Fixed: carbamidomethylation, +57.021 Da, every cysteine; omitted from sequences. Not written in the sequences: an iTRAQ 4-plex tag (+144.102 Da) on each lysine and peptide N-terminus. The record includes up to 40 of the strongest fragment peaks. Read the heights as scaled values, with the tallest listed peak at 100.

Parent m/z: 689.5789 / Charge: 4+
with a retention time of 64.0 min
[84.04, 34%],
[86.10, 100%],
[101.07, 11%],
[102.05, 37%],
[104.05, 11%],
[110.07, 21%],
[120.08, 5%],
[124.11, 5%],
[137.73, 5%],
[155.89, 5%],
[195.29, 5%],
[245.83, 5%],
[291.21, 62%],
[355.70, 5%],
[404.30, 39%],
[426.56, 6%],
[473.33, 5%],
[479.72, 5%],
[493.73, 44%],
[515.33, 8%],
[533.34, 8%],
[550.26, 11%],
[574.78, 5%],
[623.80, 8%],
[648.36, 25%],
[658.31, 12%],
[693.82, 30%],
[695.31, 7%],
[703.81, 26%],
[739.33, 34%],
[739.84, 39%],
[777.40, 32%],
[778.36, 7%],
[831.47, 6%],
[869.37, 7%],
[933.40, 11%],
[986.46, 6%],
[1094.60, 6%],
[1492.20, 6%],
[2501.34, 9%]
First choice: FQQDDAHIFCAMEQIEDEIK (99%)
Formula: C114[13C]6H183N29[15N]2O39S2
Theoretical neutral mass: 2754.2873 Da
Explained intensity: 83%
Bond coverage: 13 of 19
Neutral mass: 2754.286 Da
Identified fragments:
[84.04, 34%] E-H2O immonium,
[86.10, 100%] L/I immonium,
[101.07, 11%] Q immonium,
[102.05, 37%] E immonium,
[104.05, 11%] M immonium,
[110.07, 21%] H immonium,
[120.08, 5%] F immonium,
[124.11, 5%] unassigned,
[137.73, 5%] unassigned,
[155.89, 5%] unassigned,
[195.29, 5%] unassigned,
[245.83, 5%] unassigned,
[291.21, 62%] y1,
[355.70, 5%] unassigned,
[404.30, 39%] y2,
[426.56, 6%] unassigned,
[473.33, 5%] unassigned,
[479.72, 5%] unassigned,
[493.73, 44%] b7++,
[515.33, 8%] y3-H2O,
[533.34, 8%] y3,
[550.26, 11%] b8++,
[574.78, 5%] unassigned,
[623.80, 8%] b9++,
[648.36, 25%] y4,
[658.31, 12%] unassigned,
[693.82, 30%] unassigned,
[695.31, 7%] b10-NH3++,
[703.81, 26%] b10++,
[739.33, 34%] b11++,
[739.84, 39%] b11++ 13C,
[777.40, 32%] y5,
[778.36, 7%] b5,
[831.47, 6%] unassigned,
[869.37, 7%] b13++,
[933.40, 11%] b14++,
[986.46, 6%] b7,
[1094.60, 6%] unassigned,
[1492.20, 6%] unassigned,
[2501.34, 9%] unassigned

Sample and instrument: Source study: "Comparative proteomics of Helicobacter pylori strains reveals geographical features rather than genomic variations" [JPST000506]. Sample conditions: organism: Helicobacter pylori. For digestion, trypsin was used.